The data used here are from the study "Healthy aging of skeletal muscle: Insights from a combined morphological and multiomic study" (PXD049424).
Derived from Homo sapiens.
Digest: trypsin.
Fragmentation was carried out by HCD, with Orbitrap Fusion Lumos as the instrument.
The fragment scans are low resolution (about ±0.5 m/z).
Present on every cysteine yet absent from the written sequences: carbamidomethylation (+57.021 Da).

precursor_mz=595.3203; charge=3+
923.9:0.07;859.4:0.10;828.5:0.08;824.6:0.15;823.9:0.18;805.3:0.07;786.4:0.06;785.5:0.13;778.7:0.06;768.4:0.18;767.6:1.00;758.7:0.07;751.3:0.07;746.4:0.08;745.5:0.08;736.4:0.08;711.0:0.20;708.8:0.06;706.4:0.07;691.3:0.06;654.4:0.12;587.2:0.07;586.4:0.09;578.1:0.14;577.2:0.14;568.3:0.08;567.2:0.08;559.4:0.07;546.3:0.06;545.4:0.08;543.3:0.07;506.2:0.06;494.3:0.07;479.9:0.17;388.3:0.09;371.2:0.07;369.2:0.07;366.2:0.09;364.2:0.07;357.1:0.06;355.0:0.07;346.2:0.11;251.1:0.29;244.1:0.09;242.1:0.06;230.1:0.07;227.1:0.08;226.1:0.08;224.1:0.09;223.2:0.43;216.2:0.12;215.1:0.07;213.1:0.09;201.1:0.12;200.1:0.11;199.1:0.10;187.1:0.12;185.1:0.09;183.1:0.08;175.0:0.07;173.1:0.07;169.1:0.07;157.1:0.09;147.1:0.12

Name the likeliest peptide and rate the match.
HILIFSDVVQEDRGR - 0.99

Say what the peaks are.
y1-18 = 157.1 | y1 = 175.0 | y2-17 = 215.1 | a2 = 223.2 | b2 = 251.1 | b3-18 = 346.2 | b3 = 364.2 | y3-17 = 371.2 | y3 = 388.3 | y8^2 = 479.9 | b10^2 = 577.2 | y11^2 = 654.4 | y12^2 = 711.0 | y13^2 = 767.6 | b14^2 = 805.3 | y14^2 = 823.9 | y7 = 859.4

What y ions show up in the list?
y1, y3, y7, y8, y11, y12, y13 and y14.

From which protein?
Myosin-binding protein C, fast-type (MYBPC2, Q14324), residues 404 to 418.

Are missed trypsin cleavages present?
1: after R13.

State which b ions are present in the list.
b2, b3, b10 and b14.